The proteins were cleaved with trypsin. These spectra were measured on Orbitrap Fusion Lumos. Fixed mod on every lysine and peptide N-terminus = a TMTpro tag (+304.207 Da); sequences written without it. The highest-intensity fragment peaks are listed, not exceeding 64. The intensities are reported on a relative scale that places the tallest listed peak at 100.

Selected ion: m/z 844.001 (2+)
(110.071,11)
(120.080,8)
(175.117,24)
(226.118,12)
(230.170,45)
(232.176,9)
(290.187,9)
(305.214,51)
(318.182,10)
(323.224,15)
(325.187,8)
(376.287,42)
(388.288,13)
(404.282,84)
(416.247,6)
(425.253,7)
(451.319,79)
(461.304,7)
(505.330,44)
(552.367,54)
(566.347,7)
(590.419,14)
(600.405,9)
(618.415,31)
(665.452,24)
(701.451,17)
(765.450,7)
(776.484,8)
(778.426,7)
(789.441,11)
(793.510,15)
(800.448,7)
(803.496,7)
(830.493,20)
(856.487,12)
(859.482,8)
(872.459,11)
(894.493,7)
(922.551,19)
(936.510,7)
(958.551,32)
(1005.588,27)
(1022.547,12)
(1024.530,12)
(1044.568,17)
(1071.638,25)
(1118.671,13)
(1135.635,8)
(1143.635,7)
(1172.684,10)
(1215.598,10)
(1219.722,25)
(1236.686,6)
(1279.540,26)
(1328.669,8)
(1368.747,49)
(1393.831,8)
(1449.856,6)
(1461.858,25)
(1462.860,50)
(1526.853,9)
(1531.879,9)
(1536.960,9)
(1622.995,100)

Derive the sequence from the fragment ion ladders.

The precursor at m/z 844.001 with charge 2+ has a neutral mass of 1685.987 Da.

From a start of water plus a proton (19.018), the y ions read from the C-terminal end:
y1 451.319: +432.301 = K(+304.21)
y2 552.367: +101.048 = T
y3 665.452: +113.085 = L/I
y4 793.510: +128.058 = Q
y5 922.551: +129.041 = E
Delta mass, final y ion to intact peptide (MH+): 764.44 = a gap, left open

b ions: N-terminus first, starting mass one proton (1.007):
b1 404.282: +403.275 = V with the terminal +304.21
b2 505.330: +101.048 = T
b3 618.415: +113.085 = L/I
b4 765.450: +147.035 = M(+15.99)
b5 894.493: +129.043 = E
b6 1022.547: +128.054 = Q
b7 1135.635: +113.088 = L/I
b8 1236.686: +101.051 = T
Final b -> MH+ less water: 432.30 = K(+304.21)

VTLM[Oxidation]EQLTK, calculated mass 1685.988 Da, is the peptide that was matched. Caveat: nothing in these steps tells L from I.

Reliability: high
Explained peaks:
305.21 → intact tag
376.29 → a1
404.28 → b1
451.32 → y1
505.33 → b2
552.37 → y2
590.42 → a3
600.41 → b3-18
618.42 → b3
665.45 → y3
701.45 → b4-64
765.45 → b4
776.48 → y4-17
793.51 → y4
830.49 → b5-64
894.49 → b5
922.55 → y5
958.55 → b6-64
1005.59 → y6-64
1022.55 → b6
1071.64 → b7-64
1118.67 → y7-64
1135.64 → b7
1172.68 → b8-64
1219.72 → y8-64
1236.69 → b8